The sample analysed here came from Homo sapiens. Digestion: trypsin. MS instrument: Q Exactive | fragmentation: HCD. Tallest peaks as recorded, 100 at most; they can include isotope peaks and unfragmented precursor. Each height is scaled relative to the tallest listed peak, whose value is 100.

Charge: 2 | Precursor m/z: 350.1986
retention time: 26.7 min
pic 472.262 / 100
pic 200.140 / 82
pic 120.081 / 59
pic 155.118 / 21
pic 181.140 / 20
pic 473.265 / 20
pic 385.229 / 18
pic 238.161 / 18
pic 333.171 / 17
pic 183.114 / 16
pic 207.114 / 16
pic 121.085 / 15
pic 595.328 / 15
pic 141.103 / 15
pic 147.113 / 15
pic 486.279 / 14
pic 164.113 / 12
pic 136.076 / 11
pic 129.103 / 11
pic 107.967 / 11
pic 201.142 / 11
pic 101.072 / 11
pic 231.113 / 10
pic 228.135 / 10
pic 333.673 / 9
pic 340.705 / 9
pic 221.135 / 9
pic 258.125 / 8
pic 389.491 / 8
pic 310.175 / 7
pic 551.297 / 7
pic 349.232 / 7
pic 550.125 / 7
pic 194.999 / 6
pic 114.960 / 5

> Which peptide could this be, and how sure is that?
GGISFGR[Label:13C(6)] (98%)

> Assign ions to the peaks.
- 181.140: y1+
- 238.161: y2+
- 385.229: y3+
- 472.262: y4+
- 228.135: b3+
- 164.113: y1-NH3+
- 221.135: y2-NH3+
- 200.140: a3+
- 120.081: F immonium
- 121.085: F immonium isotope
- 201.142: a3+ isotope
- 473.265: y4+ isotope

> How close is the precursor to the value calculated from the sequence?
Expected m/z 350.1976; deviation +2.8 ppm.